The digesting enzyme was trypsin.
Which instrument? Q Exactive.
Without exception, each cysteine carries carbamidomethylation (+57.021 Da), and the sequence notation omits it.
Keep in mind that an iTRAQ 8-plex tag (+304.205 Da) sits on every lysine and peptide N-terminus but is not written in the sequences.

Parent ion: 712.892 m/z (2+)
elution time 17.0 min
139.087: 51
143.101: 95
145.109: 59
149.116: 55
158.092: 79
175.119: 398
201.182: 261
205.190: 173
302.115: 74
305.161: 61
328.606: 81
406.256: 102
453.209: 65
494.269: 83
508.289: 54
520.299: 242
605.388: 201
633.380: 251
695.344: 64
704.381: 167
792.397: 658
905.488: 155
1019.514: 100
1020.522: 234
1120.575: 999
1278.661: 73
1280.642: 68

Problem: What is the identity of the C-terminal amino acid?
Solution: Arginine [R].

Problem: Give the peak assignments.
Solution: 175.119 -> y1, 494.269 -> y4, 695.344 -> y6, 792.397 -> y7, 905.488 -> y8, 1019.514 -> y9, 406.256 -> b1, 520.299 -> b2, 633.380 -> b3, 158.092 -> y1-NH3, 305.161 -> y2-NH3, 605.388 -> a3, 704.381 -> parent-NH3^2

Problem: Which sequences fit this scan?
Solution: TNLPSNTAFR
Match confidence: very high

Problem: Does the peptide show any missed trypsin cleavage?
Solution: Zero missed sites.

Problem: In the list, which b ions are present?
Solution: b1, b2 and b3.